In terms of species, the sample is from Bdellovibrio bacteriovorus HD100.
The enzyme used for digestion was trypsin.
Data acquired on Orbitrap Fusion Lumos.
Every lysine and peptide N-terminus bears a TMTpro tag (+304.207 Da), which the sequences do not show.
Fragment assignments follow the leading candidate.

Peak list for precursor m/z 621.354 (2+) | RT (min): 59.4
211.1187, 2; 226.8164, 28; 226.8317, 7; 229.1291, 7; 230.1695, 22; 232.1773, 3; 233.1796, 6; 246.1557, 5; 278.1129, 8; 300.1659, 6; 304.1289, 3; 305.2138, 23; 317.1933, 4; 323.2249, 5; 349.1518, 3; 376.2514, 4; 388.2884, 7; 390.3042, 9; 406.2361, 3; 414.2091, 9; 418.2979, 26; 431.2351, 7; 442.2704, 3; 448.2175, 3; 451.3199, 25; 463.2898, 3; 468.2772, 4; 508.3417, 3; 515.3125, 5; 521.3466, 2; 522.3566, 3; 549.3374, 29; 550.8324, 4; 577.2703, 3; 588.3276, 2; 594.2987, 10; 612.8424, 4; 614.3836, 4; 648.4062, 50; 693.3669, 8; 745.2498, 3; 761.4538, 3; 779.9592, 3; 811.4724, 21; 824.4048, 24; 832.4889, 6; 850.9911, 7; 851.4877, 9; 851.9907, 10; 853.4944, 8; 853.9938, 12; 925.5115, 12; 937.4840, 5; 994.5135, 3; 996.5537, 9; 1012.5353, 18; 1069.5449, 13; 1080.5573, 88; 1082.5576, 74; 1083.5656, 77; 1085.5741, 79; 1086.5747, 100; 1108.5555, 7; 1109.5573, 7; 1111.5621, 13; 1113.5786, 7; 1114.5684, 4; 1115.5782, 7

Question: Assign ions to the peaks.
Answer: 246.1557 [y2]; 317.1933 [y3]; 431.2351 [y4]; 594.2987 [y5]; 693.3669 [y6]; 824.4048 [y7]; 418.2979 [b1]; 549.3374 [b2]; 648.4062 [b3]; 811.4724 [b4]; 925.5115 [b5]; 996.5537 [b6]; 229.1291 [y2-NH3]; 300.1659 [y3-NH3]; 414.2091 [y4-NH3]; 577.2703 [y5-NH3]; 390.3042 [a1]; 521.3466 [a2]; 612.8424 [precursor-NH3++]; 349.1518 [internal YNA]; 448.2175 [internal VYNA]; 305.2138 [cleaved tag]

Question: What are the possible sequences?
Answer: LMVYNAAR
Probability correct: 99%
Other possibilities: none found

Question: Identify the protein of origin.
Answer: Short/branched chain specific acyl-CoA dehydrogenase, mitochondrial (Bd1973, Q6MLN4), residues 305 to 312.